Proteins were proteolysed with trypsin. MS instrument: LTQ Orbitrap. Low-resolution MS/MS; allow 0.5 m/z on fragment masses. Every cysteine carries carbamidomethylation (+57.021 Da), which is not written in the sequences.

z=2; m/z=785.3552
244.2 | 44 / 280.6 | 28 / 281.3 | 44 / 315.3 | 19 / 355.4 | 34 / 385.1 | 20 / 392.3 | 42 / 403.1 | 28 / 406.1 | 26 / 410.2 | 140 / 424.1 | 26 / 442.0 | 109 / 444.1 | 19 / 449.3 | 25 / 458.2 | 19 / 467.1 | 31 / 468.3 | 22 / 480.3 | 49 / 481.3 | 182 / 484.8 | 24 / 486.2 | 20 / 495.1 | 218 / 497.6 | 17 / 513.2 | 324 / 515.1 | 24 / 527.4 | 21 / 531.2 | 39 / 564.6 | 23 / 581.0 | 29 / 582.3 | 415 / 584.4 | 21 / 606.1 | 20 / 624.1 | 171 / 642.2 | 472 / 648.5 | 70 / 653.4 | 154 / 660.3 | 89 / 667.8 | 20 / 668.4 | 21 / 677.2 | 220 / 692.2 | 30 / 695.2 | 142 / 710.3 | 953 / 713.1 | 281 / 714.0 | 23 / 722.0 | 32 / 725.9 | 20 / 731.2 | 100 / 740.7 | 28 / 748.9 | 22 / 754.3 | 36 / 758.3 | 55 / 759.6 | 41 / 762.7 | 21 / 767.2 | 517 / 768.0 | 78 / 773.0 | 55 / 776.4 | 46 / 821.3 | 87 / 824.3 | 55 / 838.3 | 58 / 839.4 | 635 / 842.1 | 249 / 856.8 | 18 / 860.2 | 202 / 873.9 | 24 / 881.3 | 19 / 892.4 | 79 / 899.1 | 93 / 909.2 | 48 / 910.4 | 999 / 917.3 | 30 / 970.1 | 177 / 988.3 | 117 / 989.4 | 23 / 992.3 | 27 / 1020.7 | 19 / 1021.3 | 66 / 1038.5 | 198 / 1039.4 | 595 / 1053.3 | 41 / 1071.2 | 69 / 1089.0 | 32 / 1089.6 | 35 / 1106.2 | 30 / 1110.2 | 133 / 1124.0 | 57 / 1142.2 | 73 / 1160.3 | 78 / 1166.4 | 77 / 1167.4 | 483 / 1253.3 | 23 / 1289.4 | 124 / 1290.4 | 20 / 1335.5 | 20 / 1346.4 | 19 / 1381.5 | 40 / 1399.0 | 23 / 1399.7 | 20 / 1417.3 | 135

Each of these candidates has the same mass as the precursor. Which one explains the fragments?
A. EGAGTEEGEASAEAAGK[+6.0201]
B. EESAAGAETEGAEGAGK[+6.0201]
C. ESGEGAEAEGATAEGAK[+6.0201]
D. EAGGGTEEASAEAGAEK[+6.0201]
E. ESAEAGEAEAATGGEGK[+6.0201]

Which one? C, ESGEGAEAEGATAEGAK[+6.0201].

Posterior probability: 99%
Fragment ions: {"910.4": "y10", "710.3": "y8", "839.4": "y9", "1039.4": "y11", "1167.4": "y13", "642.2": "b7-18", "582.3": "y6", "513.2": "b6-18", "713.1": "b8-18", "842.1": "b9-18", "677.2": "y15^2+", "860.2": "b9", "481.3": "y5", "653.4": "y7", "410.2": "y4", "1289.4": "b14", "988.3": "b11", "442.0": "b5-18", "731.2": "b8", "899.1": "b10-18", "660.3": "b7", "821.3": "y9-18", "892.4": "y10-18", "1160.3": "b13", "1071.2": "b12-18", "1021.3": "y11-18", "776.4": "p-18^2+", "531.2": "b6", "692.2": "y8-18", "917.3": "b10", "403.1": "b4", "714.0": "b8-18 M+1", "989.4": "b11 M+1", "1290.4": "b14 M+1", "1335.5": "y15-18", "385.1": "b4-18", "1346.4": "b15"}